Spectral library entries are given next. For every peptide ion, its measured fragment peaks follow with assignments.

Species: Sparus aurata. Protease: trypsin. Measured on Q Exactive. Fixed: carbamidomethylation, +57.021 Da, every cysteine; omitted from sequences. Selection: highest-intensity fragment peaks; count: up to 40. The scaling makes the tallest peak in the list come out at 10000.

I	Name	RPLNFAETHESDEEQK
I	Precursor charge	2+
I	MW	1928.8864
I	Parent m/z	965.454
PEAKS
138.054; 7154
144.329; 2787
147.111; 2439 = y1
196.448; 2877
204.085; 10000
258.142; 3311 = y2-17
282.884; 2746
288.202; 7480
386.200; 2947 = y3-18
442.006; 2233
533.254; 4196 = y4
605.250; 4354
699.320; 2380 = b12(2+)
699.821; 2886 = b12(2+) 13C
735.307; 3444 = y6
763.841; 3948 = b13(2+)
819.854; 2902 = b14-17(2+)
828.360; 5847 = b14(2+)
828.430; 4415 = b7
860.425; 2658
862.429; 2385
883.880; 2398 = b15-17(2+)
892.394; 7416 = b15(2+)
901.397; 3641
925.870; 2306
929.475; 2758 = b8
948.416; 2644
956.437; 6633 = precursor-18(2+)
1066.529; 3422 = b9
1095.056; 2349
1167.591; 2943
1189.586; 2351
1195.577; 3606 = b10
1258.639; 2374
1259.638; 3955
1260.638; 5294
1282.601; 2879 = b11
1397.626; 5147 = b12
1655.704; 3711 = b14
1768.150; 2496
END
Reliability: firm, 99%

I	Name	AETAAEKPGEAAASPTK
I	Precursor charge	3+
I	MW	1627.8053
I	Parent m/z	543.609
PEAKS
129.103; 9565 = y1-18
130.086; 1158 = y1-17
143.082; 723 = internal AA
144.333; 803
145.098; 2524
147.113; 1395 = y1
155.082; 3022 = internal PG
159.076; 763 = internal AS
173.092; 9941 = a2
175.108; 577
196.457; 867
201.087; 6206 = b2
213.087; 673
222.123; 562
240.135; 2981 = internal EK-18
244.129; 1378 = internal TAA
258.145; 605 = internal EK
282.893; 794
284.124; 2141 = b3-18
302.136; 1149 = b3
327.167; 578 = internal AASP
345.214; 2800 = y3
355.161; 1703 = b4-18
373.172; 898 = b4
432.246; 1135 = y4
442.035; 1008
465.243; 893
503.285; 941 = y5
528.788; 2036 = y11(2+)
574.321; 1462 = y6
628.827; 2065 = y13(2+)
645.358; 1378 = y7
664.347; 1427 = y14(2+)
714.873; 2129 = y15(2+)
715.374; 2356 = y15(2+) 13C
785.815; 734
818.395; 587
883.396; 620
910.463; 1069 = y10-18
928.474; 10000 = y10
END
Reliability: firm, 99%

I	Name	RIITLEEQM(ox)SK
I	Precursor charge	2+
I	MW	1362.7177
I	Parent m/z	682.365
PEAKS
101.071; 1082 = Q immonium
102.055; 1083 = E immonium
110.071; 749
129.101; 4557 = y1-18
130.085; 917 = y1-17
136.075; 1017
141.101; 982
147.112; 1978 = y1
157.133; 1844
159.091; 2050
175.118; 1506
185.091; 866
185.127; 3924
201.122; 802
212.102; 1010
229.117; 1524
234.143; 1471 = y2
272.174; 860
298.210; 847
300.169; 715
317.180; 688 = y3-64
459.253; 1014
597.404; 805 = b5
602.321; 782
641.851; 1347
649.353; 855
650.362; 10000 = precursor-64(2+)
673.356; 975 = precursor-18(2+)
691.289; 773
702.335; 1637
726.446; 1588 = b6
778.320; 3279
855.485; 1591 = b7
879.367; 5334
885.491; 715
948.514; 788
983.546; 1547 = b8
1065.445; 3948
1106.582; 681
1178.529; 704
END
Reliability: firm, 99%

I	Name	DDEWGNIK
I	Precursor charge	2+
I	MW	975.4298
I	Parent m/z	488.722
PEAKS
70.066; 4038
72.081; 2571
74.060; 1836
84.045; 1390 = E-18 immonium
84.081; 2104 = K-17 immonium
86.097; 10000 = L/I immonium
88.039; 965 = a1
101.071; 755
102.055; 1793 = E immonium
120.080; 1819
129.102; 2717 = y1-18
130.086; 1512 = y1-17
131.117; 674
136.075; 1555
147.112; 2612 = y1
159.091; 892 = W immonium
175.118; 1290
182.128; 944
183.112; 775
183.148; 562
185.055; 1242
197.127; 940
200.138; 1089
203.065; 1154 = a2
215.138; 535
231.060; 1212 = b2
242.148; 537
250.649; 793
263.639; 670
291.165; 525
299.175; 684
313.172; 1035
429.218; 536
431.259; 1018 = y4
506.270; 1531
528.287; 756
617.339; 715 = y5
647.348; 767
725.342; 571
748.395; 664
END
Reliability: firm, 99%